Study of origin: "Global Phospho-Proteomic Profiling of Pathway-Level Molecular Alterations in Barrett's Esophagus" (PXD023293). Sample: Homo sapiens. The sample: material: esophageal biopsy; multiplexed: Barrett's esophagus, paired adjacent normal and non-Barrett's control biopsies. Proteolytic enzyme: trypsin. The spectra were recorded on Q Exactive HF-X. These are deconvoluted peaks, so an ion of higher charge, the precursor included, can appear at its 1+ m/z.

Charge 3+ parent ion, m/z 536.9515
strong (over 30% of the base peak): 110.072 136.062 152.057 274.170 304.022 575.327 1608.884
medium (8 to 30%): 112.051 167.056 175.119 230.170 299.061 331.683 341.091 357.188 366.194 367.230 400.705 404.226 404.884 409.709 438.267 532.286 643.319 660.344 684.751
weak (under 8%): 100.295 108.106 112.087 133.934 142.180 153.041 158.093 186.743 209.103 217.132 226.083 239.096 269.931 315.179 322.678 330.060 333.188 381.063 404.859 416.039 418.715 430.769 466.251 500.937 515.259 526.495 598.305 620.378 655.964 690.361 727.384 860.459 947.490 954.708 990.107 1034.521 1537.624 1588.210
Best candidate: [TMT6plex]-HAHSSSLQQAASR
Assignment confidence: very strong, 99%
Formula: C63[13C]4H110N23[15N]O22; Theoretical neutral mass: 1607.8331 Da; Intensity explained: 37%; Bond coverage: 11 of 12; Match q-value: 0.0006; Protein match: Supervillin (SVIL, O95425); Residues: 248-260; Protein's organism: Homo sapiens; Residues whose order the peaks leave open: A11-S12
Matched peaks: 575.33 b3; 110.07 H immonium; 331.68 b4²⁺; 409.71 b6-H2O²⁺; 660.34 y6; 175.12 y1; 532.29 y5; 367.23 b1; 404.23 y4; 438.27 b2; 366.19 b5-H2O²⁺; 230.17 intact tag; 643.32 y6-NH3; 1034.52 y10; 860.46 y8; 158.09 y1-NH3; 947.49 y9; 515.26 y5-NH3; 333.19 y3; 322.68 b4-H2O²⁺; 418.72 b6²⁺; 112.09 R-NH3 immonium; 466.25 b7-H2O²⁺; 315.18 y3-H2O